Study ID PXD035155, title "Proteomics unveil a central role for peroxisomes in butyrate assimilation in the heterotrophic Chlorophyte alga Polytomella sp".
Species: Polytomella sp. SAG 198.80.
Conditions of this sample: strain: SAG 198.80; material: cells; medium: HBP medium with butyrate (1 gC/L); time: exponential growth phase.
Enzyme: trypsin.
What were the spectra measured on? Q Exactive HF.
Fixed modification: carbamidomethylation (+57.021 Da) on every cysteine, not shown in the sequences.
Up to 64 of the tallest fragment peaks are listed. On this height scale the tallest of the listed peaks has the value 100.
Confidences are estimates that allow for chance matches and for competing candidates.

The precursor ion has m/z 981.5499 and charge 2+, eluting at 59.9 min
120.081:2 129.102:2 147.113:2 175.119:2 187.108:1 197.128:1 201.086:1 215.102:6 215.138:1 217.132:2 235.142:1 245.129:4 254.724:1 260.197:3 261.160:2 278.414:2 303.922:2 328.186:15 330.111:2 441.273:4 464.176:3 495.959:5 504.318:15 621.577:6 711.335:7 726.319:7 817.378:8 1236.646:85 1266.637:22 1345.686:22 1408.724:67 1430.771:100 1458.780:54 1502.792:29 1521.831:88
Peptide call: DVLIITAPGSGAEVIPFLK with a sodium ion in place of a proton (+21.982 Da) (unlocalised)
Confidence in the match: good, 90%
Alternative assignments: none
Measured neutral mass: 1961.085 Da
Annotated peaks: y1 +K = 147.113, y2 +L = 260.197, y4 +PF = 504.318, y12 = 1236.646, y15 +ITA = 1521.831, b2 +DV = 215.102, b3 +L = 328.186, b4 +I = 441.273, b14 = 1345.686, b15 +I = 1458.780, y1-H2O = 129.102, a2 = 187.108, internal-IT-H2O = 197.128, internal-IT = 215.138, internal-PF-CO = 217.132, internal-PF = 245.129, internal-FL = 261.160, immonium F = 120.081